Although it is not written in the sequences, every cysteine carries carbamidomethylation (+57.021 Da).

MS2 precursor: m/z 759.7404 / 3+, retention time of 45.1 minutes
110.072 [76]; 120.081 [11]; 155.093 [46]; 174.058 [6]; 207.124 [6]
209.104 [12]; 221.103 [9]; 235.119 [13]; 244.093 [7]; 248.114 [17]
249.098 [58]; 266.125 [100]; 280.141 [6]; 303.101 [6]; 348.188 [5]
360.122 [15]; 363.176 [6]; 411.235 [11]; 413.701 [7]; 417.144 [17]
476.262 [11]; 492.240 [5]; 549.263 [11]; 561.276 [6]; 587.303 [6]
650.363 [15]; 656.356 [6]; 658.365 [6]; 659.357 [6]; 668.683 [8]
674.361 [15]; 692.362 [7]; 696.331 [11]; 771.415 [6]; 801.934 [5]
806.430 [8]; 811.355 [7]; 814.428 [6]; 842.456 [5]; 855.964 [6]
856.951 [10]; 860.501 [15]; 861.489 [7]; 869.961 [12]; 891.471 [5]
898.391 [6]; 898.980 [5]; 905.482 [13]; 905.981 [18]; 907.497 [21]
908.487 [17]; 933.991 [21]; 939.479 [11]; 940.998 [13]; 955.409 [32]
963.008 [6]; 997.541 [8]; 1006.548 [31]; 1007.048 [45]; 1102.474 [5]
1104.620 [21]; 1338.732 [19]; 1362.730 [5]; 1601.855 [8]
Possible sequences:
1. HQPTPGAHLPHPFPLPAAHAAL | strong
PTMs: none; Intensity explained: 59%; Species: Homo sapiens; Measured neutral mass: 2276.199 Da; Order taken from the database: H1-Q2, G6-H8, P10-H11, P12-F13, P14-L15, P16-A18, H19-L22
Peak assignments: 110.072 H immonium, 120.081 F immonium, 207.124 PH-CO internal, 209.104 AH internal, 235.119 PH internal, 248.114 b2-H2O, 249.098 b2-NH3, 266.125 b2, 280.141 AAH internal, 363.176 b3, 411.235 y4, 413.701 b8++, 476.262 PGAHL internal, 561.276 b5, 587.303 b11++, 650.363 y7, 814.428 b15++, 860.501 y9, 907.497 y18++, 933.991 b18++, 939.479 b9, 997.541 y20-H2O++, 1006.548 y20++, 1007.048 y20++ iso1, 1104.620 y11, 1338.732 y13

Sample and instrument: The sample was sourced from Homo sapiens. Fragment ions were generated by HCD.